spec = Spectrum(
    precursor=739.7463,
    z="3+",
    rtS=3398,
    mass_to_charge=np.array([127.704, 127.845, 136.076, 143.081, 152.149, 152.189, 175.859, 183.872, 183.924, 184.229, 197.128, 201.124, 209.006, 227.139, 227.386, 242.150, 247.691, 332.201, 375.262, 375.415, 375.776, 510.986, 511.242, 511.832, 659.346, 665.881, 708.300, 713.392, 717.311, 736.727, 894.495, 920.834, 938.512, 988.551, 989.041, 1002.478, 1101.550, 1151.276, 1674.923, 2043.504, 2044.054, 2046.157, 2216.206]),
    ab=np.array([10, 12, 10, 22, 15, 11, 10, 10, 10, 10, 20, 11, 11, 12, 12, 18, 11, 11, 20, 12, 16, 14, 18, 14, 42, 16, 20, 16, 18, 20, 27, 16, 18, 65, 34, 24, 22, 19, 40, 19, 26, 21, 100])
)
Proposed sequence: AAVTSLFAKVKVDEVGGEALGR - highly likely, 90%
Mods: none | Theoretical neutral mass: 2216.2165 Da | Mass error: +0.3 ppm | Backbone bonds with an ion: 8 of 21 | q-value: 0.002 | Protein match: Hemoglobin fetal subunit beta (P02081)
Annotated peaks: y19^2 at 988.551 | y7 at 659.346 | y16 at 1674.923 | y17^2 at 894.495 | y10 at 1002.478 | y11 at 1101.550 | b2 at 143.081 | b3 at 242.150 | b13^2 at 665.881

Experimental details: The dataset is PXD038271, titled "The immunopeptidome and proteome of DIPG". Derived from Homo sapiens. The samples were not digested with a protease.